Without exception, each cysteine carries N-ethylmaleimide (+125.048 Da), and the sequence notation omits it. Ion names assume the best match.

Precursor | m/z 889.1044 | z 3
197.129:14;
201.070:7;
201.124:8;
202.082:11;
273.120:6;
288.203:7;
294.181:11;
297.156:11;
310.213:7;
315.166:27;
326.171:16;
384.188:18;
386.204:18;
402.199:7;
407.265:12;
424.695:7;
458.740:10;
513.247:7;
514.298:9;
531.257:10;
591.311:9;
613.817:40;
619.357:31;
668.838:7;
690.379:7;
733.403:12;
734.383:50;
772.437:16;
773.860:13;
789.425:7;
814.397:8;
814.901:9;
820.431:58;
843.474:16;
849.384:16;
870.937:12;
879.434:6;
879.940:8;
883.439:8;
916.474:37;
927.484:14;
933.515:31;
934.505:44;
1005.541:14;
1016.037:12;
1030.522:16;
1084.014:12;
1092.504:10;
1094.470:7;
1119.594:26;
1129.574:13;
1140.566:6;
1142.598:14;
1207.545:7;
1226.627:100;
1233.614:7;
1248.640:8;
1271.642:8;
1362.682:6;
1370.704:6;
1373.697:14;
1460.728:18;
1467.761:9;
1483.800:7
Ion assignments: 288.20 y_2 +LR | 619.36 y_5 +PYA | 733.40 y_6 +N | 820.43 y_7 +S | 933.52 y_8 +L | 1119.59 y_9 +W | 1248.64 y_10 +E | 1362.68 y_11 +N | 1084.01 y_18++ | 1140.57 y_19++ +I | 201.12 b_2 +LS | 315.17 b_3 +N | 386.20 b_4 +A | 773.86 b_14++ | 297.16 b_3-H2O | 883.44 prec-NH3+++ | 273.12 int SNA
Hits:
  LSNAISNKM[Oxidation]EQANEWLSNPYALR (99%)
Modifications: oxidation on M9
Calculated mass: 2664.2966 Da
Explained intensity: 29%
Cleavages seen: 12 of 22
Protein match: Vinculin (Vinc, O46037)
Position in protein: 268-290
Protein's organism: Drosophila melanogaster
Observed mass: 2664.291 Da
Residues whose order the peaks leave open: L1-S2, S6-A12, P19-A21, L22-R23

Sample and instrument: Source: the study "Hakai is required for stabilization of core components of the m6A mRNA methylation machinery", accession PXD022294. Sample organism: Drosophila melanogaster. The sample: strain: S2R+; material: cells; genotype: control knockdown (lacZ dsRNA). The proteins had been digested by trypsin. The instrument was Q Exactive Plus, and the fragmentation method was HCD.